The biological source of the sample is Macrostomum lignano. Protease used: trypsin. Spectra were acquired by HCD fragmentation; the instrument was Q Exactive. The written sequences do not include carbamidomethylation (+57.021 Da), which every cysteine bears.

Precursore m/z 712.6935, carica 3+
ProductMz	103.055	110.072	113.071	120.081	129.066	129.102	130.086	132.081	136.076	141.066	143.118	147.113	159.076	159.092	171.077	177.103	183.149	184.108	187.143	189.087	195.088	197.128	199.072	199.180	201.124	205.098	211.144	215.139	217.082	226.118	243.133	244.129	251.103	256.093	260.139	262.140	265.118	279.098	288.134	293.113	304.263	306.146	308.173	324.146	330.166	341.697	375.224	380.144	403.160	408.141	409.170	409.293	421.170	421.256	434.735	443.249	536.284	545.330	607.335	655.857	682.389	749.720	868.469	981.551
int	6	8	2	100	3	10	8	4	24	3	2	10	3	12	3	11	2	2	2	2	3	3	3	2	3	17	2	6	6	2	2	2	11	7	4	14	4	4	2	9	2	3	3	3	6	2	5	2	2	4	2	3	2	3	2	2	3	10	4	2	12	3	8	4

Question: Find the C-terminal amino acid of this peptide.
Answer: Lysine, written K.

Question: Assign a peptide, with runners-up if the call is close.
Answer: FGTDYELTDLLWHGLIDK
Confidence: 0.99
Could also be: none in contention

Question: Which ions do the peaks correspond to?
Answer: 120.081 = imm F; 136.076 = imm Y; 205.098 = b2; 262.140 = y2; 159.092 = imm W; 682.389 = y6; 251.103 = int(DY-CO); 177.103 = a2; 147.113 = y1; 129.102 = y1-H2O; 545.330 = y5; 293.113 = int(YE); 130.086 = y1-NH3; 868.469 = y7; 110.072 = imm H; 330.166 = int(LTD); 215.139 = int(LT); 217.082 = int(TD); 375.224 = y3; 265.118 = int(YE-CO); 981.551 = y8; 408.141 = int(DYE); 279.098 = int(DY); 141.066 = int(GT-H2O); 199.072 = int(TD-H2O); 306.146 = b3; 308.173 = int(HGL); 195.088 = int(HG); 324.146 = int(WH); 421.256 = int(HGLI); 197.128 = int(LT-H2O); 159.076 = int(GT); 244.129 = y2-H2O; 243.133 = int(EL); 421.170 = b4; 443.249 = int(LTDL); 341.697 = y6(2+); 655.857 = y11(2+); 403.160 = b4-H2O; 189.087 = int(TD-CO); 380.144 = int(TDY); 434.735 = y7(2+); 288.134 = b3-H2O; 187.143 = int(LT-CO)

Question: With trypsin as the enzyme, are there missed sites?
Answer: It has none.

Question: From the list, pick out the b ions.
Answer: b2, b3 and b4.